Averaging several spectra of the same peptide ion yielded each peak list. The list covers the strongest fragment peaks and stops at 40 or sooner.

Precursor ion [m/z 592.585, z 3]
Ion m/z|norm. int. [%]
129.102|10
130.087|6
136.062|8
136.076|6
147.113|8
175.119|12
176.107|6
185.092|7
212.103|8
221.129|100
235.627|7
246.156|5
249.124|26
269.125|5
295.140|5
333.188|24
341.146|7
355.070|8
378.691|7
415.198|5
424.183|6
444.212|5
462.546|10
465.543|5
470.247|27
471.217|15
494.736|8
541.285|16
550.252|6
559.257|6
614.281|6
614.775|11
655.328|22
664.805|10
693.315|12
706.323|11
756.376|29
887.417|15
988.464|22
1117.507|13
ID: TFTT(+79.97)QETMTNAHSAR
Certainty: 80%
Competing matches: TFT(+79.97)TQETMTNAHSAR (prob. 20%)
Too few site-determining ions to place the modification firmly.
Source protein: Glucose-6-phosphate isomerase (pgi, P0A6T1)
Taxon: Escherichia coli
Fragment annotation, assuming the first: 175.119 = y1 | 246.156 = y2 | 333.188 = y3 | 470.247 = y4 | 235.627 = y4 2+ | 541.285 = y5 | 655.328 = y6 | 756.376 = y7 | 378.691 = y7 2+ | 887.417 = y8 | 444.212 = y8 2+ | 988.464 = y9 | 494.736 = y9 2+ | 1117.507 = y10 | 559.257 = y10 2+ | 249.124 = b2 | 550.252 = y10-H2O 2+ | 614.281 = y11-H2O 2+ | 614.775 = y11-NH3 2+ | 664.805 = y12-H3PO4 2+ | 221.129 = a2

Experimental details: The sample was taken from Escherichia coli. Spectra were acquired by HCD fragmentation.